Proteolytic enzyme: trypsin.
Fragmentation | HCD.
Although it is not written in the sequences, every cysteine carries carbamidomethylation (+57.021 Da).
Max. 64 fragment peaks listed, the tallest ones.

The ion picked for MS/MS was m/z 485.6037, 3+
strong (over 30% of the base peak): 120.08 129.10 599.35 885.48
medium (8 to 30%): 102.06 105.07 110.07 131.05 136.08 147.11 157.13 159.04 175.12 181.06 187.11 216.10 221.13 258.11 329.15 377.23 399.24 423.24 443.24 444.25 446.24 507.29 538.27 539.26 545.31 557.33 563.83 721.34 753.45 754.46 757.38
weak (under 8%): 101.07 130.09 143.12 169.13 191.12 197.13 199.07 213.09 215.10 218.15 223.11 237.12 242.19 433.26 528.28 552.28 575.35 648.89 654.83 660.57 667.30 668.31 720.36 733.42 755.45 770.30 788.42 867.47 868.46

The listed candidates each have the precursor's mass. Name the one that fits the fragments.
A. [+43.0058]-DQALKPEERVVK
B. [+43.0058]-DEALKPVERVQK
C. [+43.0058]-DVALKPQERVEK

C, [+43.0058]-DVALKPQERVEK. Per candidate, the matched b and y ions number 3 for A, 3 for B and 11 for C.

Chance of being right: 99%
Identified fragments:
y1+: 147.11
y6+: 788.42
y7+: 885.48
y7++: 443.24
y8++: 507.29
y9++: 563.83
y10++: 599.35
y11++: 648.89
b1+: 159.04
b2+: 258.11
b3+: 329.15
y1-H2O+: 129.10
y1-NH3+: 130.09
y7-H2O+: 867.47
y7-NH3+: 868.46
a1+: 131.05
Q immonium: 101.07
E immonium: 102.06